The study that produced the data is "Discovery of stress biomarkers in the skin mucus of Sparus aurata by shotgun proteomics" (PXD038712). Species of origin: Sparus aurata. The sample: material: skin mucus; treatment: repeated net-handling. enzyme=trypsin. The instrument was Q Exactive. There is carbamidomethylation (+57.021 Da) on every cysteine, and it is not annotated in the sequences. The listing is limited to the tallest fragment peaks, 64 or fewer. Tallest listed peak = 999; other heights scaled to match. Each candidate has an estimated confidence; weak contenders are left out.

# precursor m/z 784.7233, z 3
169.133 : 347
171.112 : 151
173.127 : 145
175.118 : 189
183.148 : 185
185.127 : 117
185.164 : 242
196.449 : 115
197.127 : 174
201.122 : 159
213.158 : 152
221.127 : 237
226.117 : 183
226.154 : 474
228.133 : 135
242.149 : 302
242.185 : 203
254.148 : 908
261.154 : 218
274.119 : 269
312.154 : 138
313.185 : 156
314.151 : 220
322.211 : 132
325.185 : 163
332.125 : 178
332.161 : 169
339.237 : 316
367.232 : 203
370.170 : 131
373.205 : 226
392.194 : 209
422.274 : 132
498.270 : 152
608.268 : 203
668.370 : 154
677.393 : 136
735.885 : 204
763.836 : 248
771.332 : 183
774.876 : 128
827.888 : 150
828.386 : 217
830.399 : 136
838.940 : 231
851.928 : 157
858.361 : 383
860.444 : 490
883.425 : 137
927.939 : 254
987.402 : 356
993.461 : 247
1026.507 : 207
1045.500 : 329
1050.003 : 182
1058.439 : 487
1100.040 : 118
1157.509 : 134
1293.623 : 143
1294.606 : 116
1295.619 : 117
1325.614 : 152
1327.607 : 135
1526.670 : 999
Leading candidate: GPVLMSLKPGSQVAESYSEMNK (secure)
Modifications: none; Calculated mass: 2351.1501 Da; Explained intensity: 60%; Cleavages seen: 13 of 21; Protein: Coronin (CORO2A, A0A671WN44); Position in protein: 403-424; Protein's organism: Sparus aurata; Order not shown by the fragments: G1-V3, S6-L7, P9-Q12, S18-E19, N21-K22
Fragment assignments:
169.133 internal PV-CO
171.112 internal VA
173.127 internal SL-CO
185.164 internal VL-CO
197.127 internal PV
201.122 internal SL
213.158 internal VL
226.154 a3
228.133 internal QV
242.185 internal LK
254.148 b3
261.154 y2
314.151 internal LMS-H2O
332.161 internal LMS
339.237 a4
367.232 b4
370.170 internal PGSQ
392.194 y3
498.270 b5
608.268 y5
763.836 y14²⁺
771.332 y6
827.888 y15²⁺
828.386 y15²⁺ iso1
858.361 y7
927.939 y17²⁺
987.402 y8
993.461 y18²⁺
1050.003 y19²⁺
1058.439 y9
1157.509 y10
1526.670 y14